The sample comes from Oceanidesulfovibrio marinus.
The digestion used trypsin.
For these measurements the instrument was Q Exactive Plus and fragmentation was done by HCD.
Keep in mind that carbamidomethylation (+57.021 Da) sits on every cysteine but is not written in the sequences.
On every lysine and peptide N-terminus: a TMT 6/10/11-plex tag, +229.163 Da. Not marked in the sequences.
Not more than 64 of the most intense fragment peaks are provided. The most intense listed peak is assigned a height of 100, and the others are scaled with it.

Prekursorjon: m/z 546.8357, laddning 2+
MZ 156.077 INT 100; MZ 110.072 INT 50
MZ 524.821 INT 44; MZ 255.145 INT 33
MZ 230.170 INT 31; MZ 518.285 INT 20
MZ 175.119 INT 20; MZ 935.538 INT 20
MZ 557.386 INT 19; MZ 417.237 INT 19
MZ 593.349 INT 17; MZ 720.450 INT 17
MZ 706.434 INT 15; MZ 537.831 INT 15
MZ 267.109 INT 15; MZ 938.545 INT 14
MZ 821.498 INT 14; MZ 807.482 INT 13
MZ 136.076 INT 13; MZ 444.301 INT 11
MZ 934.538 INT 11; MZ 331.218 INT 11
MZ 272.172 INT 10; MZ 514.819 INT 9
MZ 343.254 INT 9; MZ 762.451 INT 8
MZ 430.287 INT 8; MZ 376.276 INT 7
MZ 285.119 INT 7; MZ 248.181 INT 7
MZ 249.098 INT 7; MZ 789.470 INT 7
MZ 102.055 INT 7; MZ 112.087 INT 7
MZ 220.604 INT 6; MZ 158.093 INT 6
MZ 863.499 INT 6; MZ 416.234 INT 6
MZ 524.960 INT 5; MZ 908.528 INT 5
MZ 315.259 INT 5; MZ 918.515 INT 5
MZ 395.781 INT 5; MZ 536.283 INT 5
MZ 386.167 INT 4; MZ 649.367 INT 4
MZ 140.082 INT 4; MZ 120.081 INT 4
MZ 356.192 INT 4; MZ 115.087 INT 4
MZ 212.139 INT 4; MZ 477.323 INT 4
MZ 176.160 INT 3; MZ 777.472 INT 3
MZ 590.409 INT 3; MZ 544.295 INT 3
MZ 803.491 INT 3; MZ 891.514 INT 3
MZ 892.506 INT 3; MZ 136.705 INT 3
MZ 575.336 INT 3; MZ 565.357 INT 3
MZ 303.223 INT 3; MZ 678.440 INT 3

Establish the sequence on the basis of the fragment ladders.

In neutral form, the 2+ precursor at m/z 546.8357 has a mass of 1091.657 Da.

y series | from C-terminus | start H2O + H+ (19.018):
y1 175.119: +156.101 = R
y2 272.172: +97.053 = P
y4 536.283: +264.111 = a gap that may be T + Y (this step gives no order)
y5 649.367: +113.084 = L/I
y6 762.451: +113.084 = L/I
MH+ exceeds the last y ion by 330.21, corresponding to T with the terminal +229.16

b series, N-terminal residue first, counted from a proton (1.007):
b1 331.218: +330.211 = T with the terminal +229.16
b2 444.301: +113.083 = L/I
b3 557.386: +113.085 = L/I
b4 720.450: +163.064 = Y
b5 821.498: +101.048 = T
From the end of the b ladder to the whole peptide (MH+, less water): 253.16 = a gap that may be P + R (this step gives no order)

Match: TLLYTPR, calculated mass 1091.654 Da. The masses do not tell L from I, so that choice is not read from the ladders.

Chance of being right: 0.99
Peak labels: 175.12 -> y1+, 272.17 -> y2+, 536.28 -> y4+, 649.37 -> y5+, 762.45 -> y6+, 331.22 -> b1+, 444.30 -> b2+, 557.39 -> b3+, 720.45 -> b4+, 821.50 -> b5+, 158.09 -> y1-NH3+, 255.15 -> y2-NH3+, 356.19 -> y3-NH3+, 803.49 -> b5-H2O+, 303.22 -> a1+, 537.83 -> p-H2O++, 112.09 -> imm R-NH3, 136.08 -> imm Y, 230.17 -> tag ion